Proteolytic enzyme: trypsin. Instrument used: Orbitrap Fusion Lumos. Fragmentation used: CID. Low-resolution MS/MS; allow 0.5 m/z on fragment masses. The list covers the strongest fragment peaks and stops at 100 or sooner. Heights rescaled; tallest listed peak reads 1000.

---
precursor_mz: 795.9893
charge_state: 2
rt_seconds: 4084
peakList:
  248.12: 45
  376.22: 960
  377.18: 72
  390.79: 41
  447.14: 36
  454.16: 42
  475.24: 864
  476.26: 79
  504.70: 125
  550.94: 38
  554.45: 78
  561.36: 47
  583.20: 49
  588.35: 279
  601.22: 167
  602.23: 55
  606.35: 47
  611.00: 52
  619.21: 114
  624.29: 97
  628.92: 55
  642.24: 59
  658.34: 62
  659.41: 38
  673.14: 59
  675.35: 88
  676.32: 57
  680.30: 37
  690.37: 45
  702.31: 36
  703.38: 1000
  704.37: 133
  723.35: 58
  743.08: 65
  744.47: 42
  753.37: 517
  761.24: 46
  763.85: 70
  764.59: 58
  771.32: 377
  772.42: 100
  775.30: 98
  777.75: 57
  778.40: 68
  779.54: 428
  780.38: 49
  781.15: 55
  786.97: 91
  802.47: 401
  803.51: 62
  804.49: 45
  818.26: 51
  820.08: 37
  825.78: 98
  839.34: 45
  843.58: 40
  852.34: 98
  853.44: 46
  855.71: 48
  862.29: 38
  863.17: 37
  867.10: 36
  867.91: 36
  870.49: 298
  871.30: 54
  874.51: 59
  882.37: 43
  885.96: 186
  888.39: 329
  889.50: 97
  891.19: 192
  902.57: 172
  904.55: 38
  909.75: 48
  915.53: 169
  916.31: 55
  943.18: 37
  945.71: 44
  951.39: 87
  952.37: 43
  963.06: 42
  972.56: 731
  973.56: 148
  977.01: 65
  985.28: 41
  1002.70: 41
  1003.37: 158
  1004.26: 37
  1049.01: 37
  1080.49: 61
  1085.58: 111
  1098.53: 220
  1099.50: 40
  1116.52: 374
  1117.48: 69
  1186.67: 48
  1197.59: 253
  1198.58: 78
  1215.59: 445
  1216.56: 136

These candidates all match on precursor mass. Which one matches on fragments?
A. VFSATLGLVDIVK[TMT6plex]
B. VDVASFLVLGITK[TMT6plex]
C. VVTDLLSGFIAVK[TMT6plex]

Candidate A.

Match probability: 99%
Marked peaks: y1 at 376.22, y2 at 475.24, y2 M+1 at 476.26, y3 at 588.35, b6-18 at 601.22, b6-18 M+1 at 602.23, b6 at 619.21, b7-18 at 658.34, b7 at 676.32, y4 at 703.38, y4 M+1 at 704.37, b8-18 at 771.32, b8-18 M+1 at 772.42, parent-18(2+) at 786.97, y5 at 802.47, y5 M+1 at 803.51, b9-18 at 870.49, b9-18 M+1 at 871.30, b9 at 888.39, b9 M+1 at 889.50, y6 at 915.53, y7 at 972.56, y7 M+1 at 973.56, b10 at 1003.37, b10 M+1 at 1004.26, y8 at 1085.58, b11-18 at 1098.53, b11-18 M+1 at 1099.50, b11 at 1116.52, b11 M+1 at 1117.48, y9 at 1186.67, b12-18 at 1197.59, b12-18 M+1 at 1198.58, b12 at 1215.59, b12 M+1 at 1216.56